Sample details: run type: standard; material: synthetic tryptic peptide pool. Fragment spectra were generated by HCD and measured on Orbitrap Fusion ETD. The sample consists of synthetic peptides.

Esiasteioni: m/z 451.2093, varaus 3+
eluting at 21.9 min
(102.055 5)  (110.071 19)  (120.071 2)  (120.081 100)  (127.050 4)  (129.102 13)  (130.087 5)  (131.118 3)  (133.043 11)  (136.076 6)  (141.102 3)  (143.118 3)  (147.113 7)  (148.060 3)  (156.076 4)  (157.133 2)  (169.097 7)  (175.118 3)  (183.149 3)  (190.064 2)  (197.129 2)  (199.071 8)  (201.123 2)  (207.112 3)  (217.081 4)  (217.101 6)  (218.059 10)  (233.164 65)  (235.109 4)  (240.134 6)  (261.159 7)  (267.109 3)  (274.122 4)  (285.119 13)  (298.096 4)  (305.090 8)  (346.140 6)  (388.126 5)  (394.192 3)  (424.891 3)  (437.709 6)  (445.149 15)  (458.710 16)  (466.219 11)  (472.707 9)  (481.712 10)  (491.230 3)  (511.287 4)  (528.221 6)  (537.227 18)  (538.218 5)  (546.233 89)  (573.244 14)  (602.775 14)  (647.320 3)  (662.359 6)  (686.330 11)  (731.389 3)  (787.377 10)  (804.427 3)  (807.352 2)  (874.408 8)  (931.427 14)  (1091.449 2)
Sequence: FIC[Carbamidomethyl]GSTLKC[Carbamidomethyl]HE (confidence 99%)
Mods: carbamidomethylation on C3 and carbamidomethylation on C9 | Monoisotopic mass: 1350.6060 Da | Cleavages seen: 9 of 10 | Neutral mass: 1350.606 Da | Order not fixed by the main ion series: F1-I2
Marked peaks:
imm(E): 102.055
imm(H): 110.071
imm(F): 120.081
imm(C(cam)): 133.043
y1: 148.060
int C[Carbamidomethyl]G-CO: 190.064
int C[Carbamidomethyl]G: 218.059
a2: 233.164
b2: 261.159
y2-H2O: 267.109
int IC[Carbamidomethyl]: 274.122
y2: 285.119
int C[Carbamidomethyl]H: 298.096
int C[Carbamidomethyl]GS: 305.090
y6²⁺: 394.192
y7²⁺: 437.709
y3: 445.149
y8²⁺: 466.219
y9-H2O²⁺: 537.227
y9²⁺: 546.233
y4: 573.244
b10²⁺: 602.775
y5: 686.330
y6: 787.377
y7: 874.408
y8: 931.427
y9: 1091.449